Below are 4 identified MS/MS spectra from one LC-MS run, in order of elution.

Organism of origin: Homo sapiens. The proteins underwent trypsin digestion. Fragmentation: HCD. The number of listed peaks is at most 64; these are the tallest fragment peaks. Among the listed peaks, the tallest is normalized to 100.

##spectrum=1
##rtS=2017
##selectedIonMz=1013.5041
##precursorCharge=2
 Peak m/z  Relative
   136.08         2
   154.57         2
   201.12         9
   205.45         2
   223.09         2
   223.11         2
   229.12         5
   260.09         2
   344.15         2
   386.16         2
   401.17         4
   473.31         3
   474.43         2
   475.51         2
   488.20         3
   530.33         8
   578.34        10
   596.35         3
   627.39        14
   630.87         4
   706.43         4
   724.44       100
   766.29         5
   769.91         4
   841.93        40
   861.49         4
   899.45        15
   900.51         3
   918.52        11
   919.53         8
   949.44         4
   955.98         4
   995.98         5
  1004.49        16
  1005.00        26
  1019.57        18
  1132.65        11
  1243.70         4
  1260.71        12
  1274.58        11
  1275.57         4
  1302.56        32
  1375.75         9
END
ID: DLDGSYDQLTGHPPGPTKK
Conf.: 99%
Next best: -
Mods: none; Error: +6.6 ppm; Backbone bonds with an ion: 15 of 18; Species: Homo sapiens; Observed mass: 2024.994 Da
Identified fragments: y4 (473.31), y5 (530.33), y6 (627.39), y7 (724.44), y8 (861.49), y9 (918.52), y10 (1019.57), y11 (1132.65), y12 (1260.71), y12²⁺ (630.87), y13 (1375.75), y14²⁺ (769.91), y16²⁺ (841.93), y17²⁺ (899.45), y18²⁺ (955.98), b2 (229.12), b3 (344.15), b4 (401.17), b5 (488.20), b7 (766.29), b12 (1302.56), y7-H2O (706.43), y9-H2O (900.51), y12-NH3 (1243.70), a2 (201.12), a12 (1274.58), p-H2O²⁺ (1004.49), p-NH3²⁺ (1005.00), internal DGS (260.09), internal PPGPTK (578.34), imm(Y) (136.08)

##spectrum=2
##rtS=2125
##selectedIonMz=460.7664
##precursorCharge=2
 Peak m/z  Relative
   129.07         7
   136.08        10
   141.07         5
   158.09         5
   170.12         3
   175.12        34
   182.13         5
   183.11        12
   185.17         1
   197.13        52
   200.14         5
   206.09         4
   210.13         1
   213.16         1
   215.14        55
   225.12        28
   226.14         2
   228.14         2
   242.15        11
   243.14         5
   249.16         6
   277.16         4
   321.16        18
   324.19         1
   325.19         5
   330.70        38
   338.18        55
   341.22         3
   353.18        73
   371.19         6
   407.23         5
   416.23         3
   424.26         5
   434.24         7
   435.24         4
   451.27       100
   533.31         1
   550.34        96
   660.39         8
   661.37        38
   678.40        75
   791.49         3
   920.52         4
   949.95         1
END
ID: ELQVLYR
Conf.: 99%
Next best: -
Mods: none; Error: +6.0 ppm; Backbone bonds with an ion: 6 of 6; Observed mass: 919.518 Da
Identified fragments: y1 (175.12), y2 (338.18), y3 (451.27), y4 (550.34), y5 (678.40), y6 (791.49), b2 (243.14), b3 (371.19), y1-NH3 (158.09), y2-NH3 (321.16), y3-NH3 (434.24), y4-NH3 (533.31), y5-NH3 (661.37), b2-H2O (225.12), b3-H2O (353.18), a2 (215.14), p (920.52), internal VL-CO (185.17), internal QV-CO (200.14), internal VL (213.16), internal QV (228.14), internal LQ (242.15), internal LY-CO (249.16), internal LY (277.16), internal LQV (341.22), imm(Y) (136.08)

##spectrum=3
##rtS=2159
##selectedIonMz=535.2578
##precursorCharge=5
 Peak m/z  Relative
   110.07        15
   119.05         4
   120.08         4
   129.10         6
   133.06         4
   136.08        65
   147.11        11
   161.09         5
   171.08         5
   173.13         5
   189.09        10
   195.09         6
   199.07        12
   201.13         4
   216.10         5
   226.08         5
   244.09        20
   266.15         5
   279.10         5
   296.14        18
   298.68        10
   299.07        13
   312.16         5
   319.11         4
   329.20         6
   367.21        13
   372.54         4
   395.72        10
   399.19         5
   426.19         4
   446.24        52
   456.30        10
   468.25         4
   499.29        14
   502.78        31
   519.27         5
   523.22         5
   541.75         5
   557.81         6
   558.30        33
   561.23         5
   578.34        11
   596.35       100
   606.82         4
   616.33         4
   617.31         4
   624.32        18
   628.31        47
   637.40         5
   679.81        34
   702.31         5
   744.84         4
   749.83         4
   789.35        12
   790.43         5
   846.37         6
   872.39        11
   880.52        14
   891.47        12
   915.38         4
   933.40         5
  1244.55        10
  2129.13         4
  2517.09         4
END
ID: ESLSDSRDLDGSYDQLTGHPPGPTK
Conf.: 90%
Next best: -
Mods: none; Error: +6.1 ppm; Backbone bonds with an ion: 8 of 24; Species: Homo sapiens; Observed mass: 2671.253 Da
Identified fragments: y1 (147.11), y5 (499.29), y6 (596.35), y6²⁺ (298.68), y7²⁺ (367.21), y8 (790.43), y8²⁺ (395.72), y9 (891.47), y9²⁺ (446.24), y10²⁺ (502.78), y12²⁺ (624.32), y1-H2O (129.10), y6-H2O (578.34), y11-H2O²⁺ (557.81), y11-NH3²⁺ (558.30), b2-H2O (199.07), b3-H2O (312.16), b4-H2O (399.19), b8-H2O (872.39), b12-H2O (1244.55), a2 (189.09), internal SL-CO (173.13), internal GH (195.09), internal SL (201.13), internal DQ-CO (216.10), internal DQ (244.09), internal YD (279.10), internal TGH (296.14), imm(H) (110.07), imm(Y) (136.08)

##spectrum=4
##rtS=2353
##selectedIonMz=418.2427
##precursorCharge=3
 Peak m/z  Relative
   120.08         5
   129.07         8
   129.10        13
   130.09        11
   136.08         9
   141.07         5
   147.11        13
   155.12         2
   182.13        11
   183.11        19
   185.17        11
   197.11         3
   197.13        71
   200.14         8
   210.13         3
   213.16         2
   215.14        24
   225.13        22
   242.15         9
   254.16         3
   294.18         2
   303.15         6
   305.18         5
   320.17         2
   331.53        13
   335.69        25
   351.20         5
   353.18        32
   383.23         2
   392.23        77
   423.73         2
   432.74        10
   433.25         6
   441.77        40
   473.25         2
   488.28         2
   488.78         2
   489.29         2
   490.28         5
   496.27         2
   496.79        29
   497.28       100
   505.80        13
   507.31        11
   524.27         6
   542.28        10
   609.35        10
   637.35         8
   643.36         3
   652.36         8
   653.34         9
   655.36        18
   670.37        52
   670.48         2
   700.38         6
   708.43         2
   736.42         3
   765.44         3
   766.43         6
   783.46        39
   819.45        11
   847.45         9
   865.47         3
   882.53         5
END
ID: ELQVLYRGFK
Conf.: 99%
Next best: -
Mods: none; Error: +6.9 ppm; Backbone bonds with an ion: 8 of 9; Observed mass: 1251.706 Da
Identified fragments: y1 (147.11), y2 (294.18), y3 (351.20), y4 (507.31), y4²⁺ (254.16), y5 (670.37), y5²⁺ (335.69), y6 (783.46), y6²⁺ (392.23), y7 (882.53), y7²⁺ (441.77), y8²⁺ (505.80), y1-H2O (129.10), y1-NH3 (130.09), y4-NH3 (490.28), y5-NH3 (653.34), y6-NH3 (766.43), y7-NH3²⁺ (433.25), y8-NH3²⁺ (497.28), b2-H2O (225.13), b3-H2O (353.18), a2 (215.14), internal VL-CO (185.17), internal VL (213.16), internal LQ (242.15), internal YR (320.17), internal YRGF (524.27), imm(F) (120.08), imm(Y) (136.08)